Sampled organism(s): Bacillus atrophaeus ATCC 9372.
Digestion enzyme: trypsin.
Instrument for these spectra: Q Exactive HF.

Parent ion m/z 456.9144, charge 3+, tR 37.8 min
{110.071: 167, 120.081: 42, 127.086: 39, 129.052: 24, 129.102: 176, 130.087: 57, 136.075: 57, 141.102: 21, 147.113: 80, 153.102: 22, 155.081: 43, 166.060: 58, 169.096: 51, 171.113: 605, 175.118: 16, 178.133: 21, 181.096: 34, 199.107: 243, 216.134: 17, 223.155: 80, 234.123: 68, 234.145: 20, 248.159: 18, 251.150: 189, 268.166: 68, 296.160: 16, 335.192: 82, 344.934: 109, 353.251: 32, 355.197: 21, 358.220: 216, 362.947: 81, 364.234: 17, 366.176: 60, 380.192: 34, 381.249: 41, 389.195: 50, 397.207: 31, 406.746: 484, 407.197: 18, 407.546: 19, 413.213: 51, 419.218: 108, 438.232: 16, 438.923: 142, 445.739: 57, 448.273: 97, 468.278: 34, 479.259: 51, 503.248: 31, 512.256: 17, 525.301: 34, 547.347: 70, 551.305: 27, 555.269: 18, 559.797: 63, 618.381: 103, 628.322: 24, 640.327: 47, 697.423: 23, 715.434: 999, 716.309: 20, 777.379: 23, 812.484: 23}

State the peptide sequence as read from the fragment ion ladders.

The precursor sits at m/z 456.9144 with charge 3+, so the neutral mass is 1367.721 Da.

We read the y series from the C-terminus, starting from water plus a proton (19.018):
y1 147.113: +128.095 = K
y2 234.145: +87.032 = S
y3 397.207: +163.062 = Y
y4 525.301: +128.094 = K
y5 640.327: +115.026 = D
y6 777.379: +137.052 = H
From: last y ion; to: whole peptide (MH+); difference: 591.35 = an open gap

b fragments, read from the N-terminus, starting with one proton (1.007):
b2 251.150: +250.143 = perhaps H + L/I (order unknown)
b3 364.234: +113.084 = L/I
b4 479.259: +115.025 = D

Given the precursor mass, the b ion at 479.259 and the y ion at 777.379 break bonds that are 113.10 apart: L/I

That gives (250.143 Da)LDLHDKYSK; these steps do not settle the rest. Any L could be I.

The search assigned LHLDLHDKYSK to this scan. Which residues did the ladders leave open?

LH weighs 250.143, for the gap of 250.143.
Whole peptide: calculated 1367.720 Da, measured 1367.721.

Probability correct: 0.99
Fragment matches:
110.071,imm(H)
129.102,y1-H2O
130.087,y1-NH3
136.075,imm(Y)
147.113,y1
199.107,y3^2+
216.134,y2-H2O
223.155,a2
234.145,y2
251.150,b2
364.234,b3
366.176,int(HLD)
380.192,y6-H2O^2+
389.195,y6^2+
397.207,y3
419.218,y10^3+
445.739,y7^2+
479.259,b4
503.248,y8^2+
525.301,y4
559.797,y9^2+
628.322,y10^2+
640.327,y5
777.379,y6
Looks chimeric with: TPPAVISTK (2+, m/z 457.27): y2 248.159, b3 296.160, y3 335.192, y4 448.273, y5 547.347, y6 618.381, y7 715.434, y8 812.484